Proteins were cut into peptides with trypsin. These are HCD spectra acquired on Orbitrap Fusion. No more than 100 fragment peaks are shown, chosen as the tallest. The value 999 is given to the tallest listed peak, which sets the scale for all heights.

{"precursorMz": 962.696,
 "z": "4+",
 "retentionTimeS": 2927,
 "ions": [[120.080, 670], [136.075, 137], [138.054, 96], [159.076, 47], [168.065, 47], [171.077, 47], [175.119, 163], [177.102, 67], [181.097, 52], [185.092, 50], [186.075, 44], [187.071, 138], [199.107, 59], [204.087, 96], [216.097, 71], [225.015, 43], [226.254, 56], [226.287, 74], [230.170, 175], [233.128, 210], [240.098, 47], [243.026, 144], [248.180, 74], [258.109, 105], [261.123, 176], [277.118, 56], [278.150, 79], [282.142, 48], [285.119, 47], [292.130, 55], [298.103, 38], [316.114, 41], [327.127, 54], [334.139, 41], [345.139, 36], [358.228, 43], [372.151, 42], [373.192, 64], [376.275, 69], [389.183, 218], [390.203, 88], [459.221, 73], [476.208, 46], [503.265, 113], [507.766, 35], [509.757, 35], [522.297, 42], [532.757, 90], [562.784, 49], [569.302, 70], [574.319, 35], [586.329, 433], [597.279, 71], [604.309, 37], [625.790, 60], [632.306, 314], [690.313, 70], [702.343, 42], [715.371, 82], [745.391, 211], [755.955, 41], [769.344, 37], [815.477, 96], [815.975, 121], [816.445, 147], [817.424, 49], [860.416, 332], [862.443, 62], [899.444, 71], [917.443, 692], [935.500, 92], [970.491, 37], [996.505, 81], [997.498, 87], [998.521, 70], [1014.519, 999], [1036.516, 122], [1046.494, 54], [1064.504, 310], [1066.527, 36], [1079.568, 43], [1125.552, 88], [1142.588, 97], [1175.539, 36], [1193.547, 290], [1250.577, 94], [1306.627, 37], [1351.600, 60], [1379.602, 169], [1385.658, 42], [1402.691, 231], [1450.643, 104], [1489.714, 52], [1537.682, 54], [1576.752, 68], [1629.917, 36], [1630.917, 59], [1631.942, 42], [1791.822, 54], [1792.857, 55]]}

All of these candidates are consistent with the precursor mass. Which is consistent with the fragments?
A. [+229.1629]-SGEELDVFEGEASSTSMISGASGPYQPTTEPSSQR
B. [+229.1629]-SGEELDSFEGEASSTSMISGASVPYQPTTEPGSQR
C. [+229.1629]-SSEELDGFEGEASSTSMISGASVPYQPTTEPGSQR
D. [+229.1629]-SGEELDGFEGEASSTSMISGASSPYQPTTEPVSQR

Result: D, [+229.1629]-SGEELDGFEGEASSTSMISGASSPYQPTTEPVSQR.

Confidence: very high
Fragment assignments:
mz,ion
175.12,y1 +R
390.20,y3 +SQ
586.33,y5 +PV
715.37,y6 +E
1014.52,y9 +PTT
507.77,y9^2
1142.59,y10 +Q
1402.69,y12 +PY
1489.71,y13 +S
1576.75,y14 +S
503.27,b3 +[+229.1629]-SGE
632.31,b4 +E
745.39,b5 +L
860.42,b6 +D
917.44,b7 +G
1064.50,b8 +F
1193.55,b9 +E
1250.58,b10 +G
1379.60,b11 +E
1450.64,b12 +A
1537.68,b13 +S
569.30,y5-NH3
996.51,y9-H2O
997.50,y9-NH3
1125.55,y10-NH3
562.78,y10-H2O^2
1385.66,y12-NH3
1046.49,b8-H2O
1175.54,b9-H2O
604.31,a4
1036.52,a8
159.08,int(AS)
181.10,int(PT-H2O)
185.09,int(SP)
187.07,int(GE)
199.11,int(PT)
216.10,int(SQ)
233.13,int(PY-CO)
240.10,int(GEA-H2O)
258.11,int(GEA)
261.12,int(PY)
277.12,int(FE)
292.13,int(YQ)
298.10,int(GEE-H2O)
316.11,int(GEE)
334.14,int(GFE)
345.14,int(GEAS)
389.18,int(PYQ)
476.21,int(SPYQ)
120.08,imm. F
136.08,imm. Y
230.17,cleaved tag